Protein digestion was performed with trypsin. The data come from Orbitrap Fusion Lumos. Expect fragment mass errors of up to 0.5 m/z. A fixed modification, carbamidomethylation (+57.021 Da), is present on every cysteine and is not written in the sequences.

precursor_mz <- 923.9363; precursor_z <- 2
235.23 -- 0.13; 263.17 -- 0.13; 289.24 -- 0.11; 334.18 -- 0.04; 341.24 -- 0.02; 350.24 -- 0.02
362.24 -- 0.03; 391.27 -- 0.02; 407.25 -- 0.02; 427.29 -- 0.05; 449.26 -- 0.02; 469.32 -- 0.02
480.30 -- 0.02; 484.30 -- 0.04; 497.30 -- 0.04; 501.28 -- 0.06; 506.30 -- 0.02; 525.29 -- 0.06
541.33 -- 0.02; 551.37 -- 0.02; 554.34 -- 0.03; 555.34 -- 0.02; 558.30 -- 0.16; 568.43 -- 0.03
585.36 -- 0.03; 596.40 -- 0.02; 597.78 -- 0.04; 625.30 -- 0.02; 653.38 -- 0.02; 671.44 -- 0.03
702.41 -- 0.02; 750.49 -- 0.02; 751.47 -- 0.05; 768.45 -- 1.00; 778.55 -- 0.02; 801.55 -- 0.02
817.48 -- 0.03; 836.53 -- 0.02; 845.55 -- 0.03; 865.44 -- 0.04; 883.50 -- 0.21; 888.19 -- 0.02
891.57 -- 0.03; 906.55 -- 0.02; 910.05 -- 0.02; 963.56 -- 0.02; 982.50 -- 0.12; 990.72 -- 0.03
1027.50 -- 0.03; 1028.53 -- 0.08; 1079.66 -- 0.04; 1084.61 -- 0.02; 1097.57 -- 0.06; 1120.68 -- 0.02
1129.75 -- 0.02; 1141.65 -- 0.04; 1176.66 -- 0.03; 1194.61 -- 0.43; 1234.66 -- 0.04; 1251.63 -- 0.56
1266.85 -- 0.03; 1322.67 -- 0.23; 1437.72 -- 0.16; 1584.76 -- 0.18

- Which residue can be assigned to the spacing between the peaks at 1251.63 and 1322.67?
  A residue mass of 71.04, that of alanine (A), matches the observed gap of 71.04.

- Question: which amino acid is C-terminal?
  Arginine (R).

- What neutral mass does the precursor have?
  1845.858 Da; that is (m/z − 1.00728) times 2.

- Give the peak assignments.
  289.24 (y2 +NR), 501.28 (y4 +PD), 558.30 (y5 +G), 671.44 (y6 +L), 768.45 (y7 +P), 883.50 (y8 +D), 982.50 (y9 +V), 1097.57 (y10 +D), 1194.61 (y11 +P), 597.78 (y11++), 1251.63 (y12 +G), 1322.67 (y13 +A), 1437.72 (y14 +D), 1584.76 (y15 +F), 263.17 (b2 +YV), 525.29 (b4 +FD), 596.40 (b5 +A), 484.30 (y4-NH3), 541.33 (y5-NH3), 751.47 (y7-NH3), 1234.66 (y12-NH3), 235.23 (a2), 497.30 (a4), 568.43 (a5), 625.30 (a6)

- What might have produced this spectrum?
  YVFDAGPDVDPLGPDNR (99%)